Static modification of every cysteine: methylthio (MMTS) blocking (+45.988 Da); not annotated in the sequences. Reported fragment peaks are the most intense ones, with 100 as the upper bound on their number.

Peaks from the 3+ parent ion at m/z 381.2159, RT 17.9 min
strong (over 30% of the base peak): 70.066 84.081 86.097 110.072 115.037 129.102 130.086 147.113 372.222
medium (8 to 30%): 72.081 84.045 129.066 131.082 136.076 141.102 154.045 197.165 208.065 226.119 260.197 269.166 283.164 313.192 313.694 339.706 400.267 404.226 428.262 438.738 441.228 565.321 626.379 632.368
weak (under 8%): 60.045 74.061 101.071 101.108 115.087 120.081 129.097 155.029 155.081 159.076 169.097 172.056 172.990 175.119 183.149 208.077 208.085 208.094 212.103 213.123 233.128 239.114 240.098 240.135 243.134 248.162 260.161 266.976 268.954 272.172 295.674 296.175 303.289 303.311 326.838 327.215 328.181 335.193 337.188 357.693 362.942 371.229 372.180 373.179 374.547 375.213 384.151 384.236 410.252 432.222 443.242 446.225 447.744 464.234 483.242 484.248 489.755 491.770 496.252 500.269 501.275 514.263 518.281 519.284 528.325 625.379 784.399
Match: RIGTHLESTK
ID confidence: very strong, 99%
Close rivals: none found
Modifications: none
Formula: C48H84N16O16
Mass error: +0.7 ppm
Explained intensity: 44%
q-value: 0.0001
Protein: Deoxynucleotidyltransferase terminal-interacting protein 2 (Dnttip2, Q8R2M2)
Protein positions: 26-35
Protein's organism: Mus musculus
Neutral mass: 1140.626 Da
Residues whose order the peaks leave open: R1-G3
Identified fragments: 84.081 [imm(K-NH3)] | 129.102 [y1-H2O] | 110.072 [imm(H)] | 86.097 [imm(L/I)] | 147.113 [y1] | 130.086 [y1-NH3] | 283.164 [b5++] | 404.226 [b7++] | 84.045 [imm(E-H2O)] | 565.321 [b5] | 428.262 [b4] | 339.706 [b6++] | 438.738 [b8-H2O++] | 400.267 [a4] | 248.162 [y2] | 74.061 [y1++] | 335.193 [y3] | 464.234 [y4] | 447.744 [b8++] | 101.108 [imm(K)] | 410.252 [b4-H2O] | 357.693 [y6++] | 375.213 [p-H2O+++] | 446.225 [y4-H2O] | 489.755 [b9-NH3++] | 327.215 [b3] | 60.045 [imm(S)]

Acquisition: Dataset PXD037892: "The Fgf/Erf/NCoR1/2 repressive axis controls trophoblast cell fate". The sample was taken from Mus musculus. Sample conditions: strain: TSGFP trophoblast stem cell line; material: trophoblast stem cells; genotype: Tbl1x-3xFlag overexpression; treatment: PD0325901; dose: 3 µM; extract: anti-FLAG co-immunoprecipitation of nuclear extract, on-bead digest; method: Q Exactive HF. Digestion: trypsin. Fragment ions were generated by HCD.